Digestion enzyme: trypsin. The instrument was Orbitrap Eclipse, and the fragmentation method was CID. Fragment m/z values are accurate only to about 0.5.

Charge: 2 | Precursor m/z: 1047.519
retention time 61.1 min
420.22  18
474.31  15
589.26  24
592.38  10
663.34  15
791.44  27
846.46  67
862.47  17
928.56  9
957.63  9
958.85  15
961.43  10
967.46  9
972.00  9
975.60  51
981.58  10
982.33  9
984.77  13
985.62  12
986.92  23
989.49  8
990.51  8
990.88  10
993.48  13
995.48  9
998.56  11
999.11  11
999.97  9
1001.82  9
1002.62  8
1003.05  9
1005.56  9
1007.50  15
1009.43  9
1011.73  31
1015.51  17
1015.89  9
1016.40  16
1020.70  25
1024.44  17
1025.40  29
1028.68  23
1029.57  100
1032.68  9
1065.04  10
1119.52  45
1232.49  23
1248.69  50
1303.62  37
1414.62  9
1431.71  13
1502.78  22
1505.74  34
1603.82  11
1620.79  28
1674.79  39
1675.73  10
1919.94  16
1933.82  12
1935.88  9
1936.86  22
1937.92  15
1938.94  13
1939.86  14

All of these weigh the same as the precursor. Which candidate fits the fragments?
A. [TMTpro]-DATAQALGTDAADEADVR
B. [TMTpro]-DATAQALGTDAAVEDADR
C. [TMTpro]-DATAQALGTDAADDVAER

C; [TMTpro]-DATAQALGTDAADDVAER. The b and y ion matches total 20 for A, 18 for B and 22 for C.

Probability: 99%
Fragment ions: 420.22 b1; 474.31 y4; 589.26 y5; 592.38 b3; 663.34 b4; 791.44 b5; 846.46 y8; 862.47 b6; 957.63 b7-H2O; 961.43 y9; 975.60 b7; 1015.51 b8-NH3; 1032.68 b8; 1119.52 y11; 1232.49 y12; 1248.69 b10; 1303.62 y13; 1414.62 y14-NH3; 1431.71 y14; 1502.78 y15; 1505.74 b13; 1603.82 y16; 1620.79 b14; 1674.79 y17; 1675.73 y17 isotope; 1919.94 b17